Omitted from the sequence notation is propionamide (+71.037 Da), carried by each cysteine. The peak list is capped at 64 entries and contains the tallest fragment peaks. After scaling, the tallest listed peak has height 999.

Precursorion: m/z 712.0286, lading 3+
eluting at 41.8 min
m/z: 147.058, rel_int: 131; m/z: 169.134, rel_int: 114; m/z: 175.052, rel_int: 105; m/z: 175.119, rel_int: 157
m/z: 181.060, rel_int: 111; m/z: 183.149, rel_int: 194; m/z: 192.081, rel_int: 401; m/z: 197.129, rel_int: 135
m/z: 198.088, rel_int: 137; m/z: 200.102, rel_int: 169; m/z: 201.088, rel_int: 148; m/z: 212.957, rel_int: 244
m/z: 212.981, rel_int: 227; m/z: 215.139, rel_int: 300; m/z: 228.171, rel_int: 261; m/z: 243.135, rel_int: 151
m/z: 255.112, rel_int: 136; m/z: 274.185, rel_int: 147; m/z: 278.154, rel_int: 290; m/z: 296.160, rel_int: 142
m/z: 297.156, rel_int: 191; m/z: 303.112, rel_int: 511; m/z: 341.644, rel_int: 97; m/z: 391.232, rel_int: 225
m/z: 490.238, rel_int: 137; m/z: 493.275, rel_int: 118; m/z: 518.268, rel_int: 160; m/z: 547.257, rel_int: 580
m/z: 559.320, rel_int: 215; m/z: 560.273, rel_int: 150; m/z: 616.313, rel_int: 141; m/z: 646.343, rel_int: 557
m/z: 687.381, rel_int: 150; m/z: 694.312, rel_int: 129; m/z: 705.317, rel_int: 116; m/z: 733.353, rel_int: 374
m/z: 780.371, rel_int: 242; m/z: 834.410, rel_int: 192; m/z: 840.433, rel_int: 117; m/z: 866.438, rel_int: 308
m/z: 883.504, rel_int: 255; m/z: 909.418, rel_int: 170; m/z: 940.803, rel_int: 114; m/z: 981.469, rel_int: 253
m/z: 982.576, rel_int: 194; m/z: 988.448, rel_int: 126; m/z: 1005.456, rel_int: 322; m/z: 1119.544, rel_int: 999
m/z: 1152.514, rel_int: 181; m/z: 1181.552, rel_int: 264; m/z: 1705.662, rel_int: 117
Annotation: {"228.171": "b(2)", "278.154": "y(2)", "297.156": "int. PQA", "391.232": "b(3)", "490.238": "y(4)", "493.275": "int. PQAPV", "547.257": "y(5)", "687.381": "b(6)", "733.353": "y(7)", "834.410": "y(8)", "883.504": "b(8)", "982.576": "b(9)", "988.448": "y(10)-NH3", "1005.456": "y(10)", "1152.514": "y(11)"}
Assignment: VKYPQAPVVM(+15.99)GNTSVGPDMK
P(correct): 0.99
Formula: C93H152N24O29S2 | Precursor error: +1.9 ppm | Measured neutral mass: 2133.064 Da
Further peaks fit a co-eluting peptide: ELAEDGYSGVEVR/2 at m/z 712.34, with y(1) 175.119, b(2) 243.135, y(2) 274.185, y(5) 559.320, y(8) 866.438, y(9) 981.469, y(11) 1181.552

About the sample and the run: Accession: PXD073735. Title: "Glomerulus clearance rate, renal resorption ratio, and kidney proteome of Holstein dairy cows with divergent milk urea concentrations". Source organism: Bos taurus. Conditions of this sample: strain: German Holstein; material: kidney cortex and medulla; medium: total mixed ration, 15% crude protein. Peptides were produced with trypsin as the protease. The mass spectrometer was Q Exactive HF.